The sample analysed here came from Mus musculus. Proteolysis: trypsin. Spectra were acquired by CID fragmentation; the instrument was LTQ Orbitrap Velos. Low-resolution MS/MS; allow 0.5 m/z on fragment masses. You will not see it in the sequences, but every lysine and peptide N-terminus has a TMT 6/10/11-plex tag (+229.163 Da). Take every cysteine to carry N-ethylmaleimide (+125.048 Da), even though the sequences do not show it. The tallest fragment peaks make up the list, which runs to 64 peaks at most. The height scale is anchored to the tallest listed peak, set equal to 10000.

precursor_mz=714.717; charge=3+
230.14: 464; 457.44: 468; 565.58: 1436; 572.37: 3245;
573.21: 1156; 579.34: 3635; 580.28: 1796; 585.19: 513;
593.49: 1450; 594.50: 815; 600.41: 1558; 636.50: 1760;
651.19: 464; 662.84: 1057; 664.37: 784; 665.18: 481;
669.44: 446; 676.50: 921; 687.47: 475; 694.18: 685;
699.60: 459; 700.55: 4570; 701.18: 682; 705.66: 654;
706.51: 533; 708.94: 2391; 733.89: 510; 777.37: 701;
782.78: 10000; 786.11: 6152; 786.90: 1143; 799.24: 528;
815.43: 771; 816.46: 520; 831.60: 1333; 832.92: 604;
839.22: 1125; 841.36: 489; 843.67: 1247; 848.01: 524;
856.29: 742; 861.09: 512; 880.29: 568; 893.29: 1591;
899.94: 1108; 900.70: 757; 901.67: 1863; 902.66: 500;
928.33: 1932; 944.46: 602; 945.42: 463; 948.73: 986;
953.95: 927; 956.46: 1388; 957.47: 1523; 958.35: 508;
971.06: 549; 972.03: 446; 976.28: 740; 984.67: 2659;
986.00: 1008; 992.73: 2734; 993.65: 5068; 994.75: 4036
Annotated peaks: 782.78 (b9++); 786.11 (y11++); 579.34 (y5); 572.37 (b3); 984.67 (b13++); 708.94 (parent-H2O+++); 928.33 (b12++); 580.28 (y5 isotope); 893.29 (y13++); 843.67 (y12++); 573.21 (b3 isotope); 899.94 (b11++); 664.37 (y9++); 815.43 (b5); 944.46 (b6); 816.46 (b5 isotope); 841.36 (y7); 457.44 (b2); 945.42 (b6 isotope); 669.44 (b4-NH3)
Sequence: QVDNEEKFDFSGLR
Confidence: very strong
Elemental formula: C89[13C]8H150N22[15N]2O30 | Monoisotopic mass: 2141.1159 Da | Explained intensity: 45% | Cleavages seen: 10 of 13 | From protein: Nck-associated protein 1-like (Nckap1l, Q8K1X4) | Residues: 473-486 | Organism: Mus musculus | Neutral mass: 2141.129 Da | Order taken from the database: N4-E5, F8-D9, F10-S11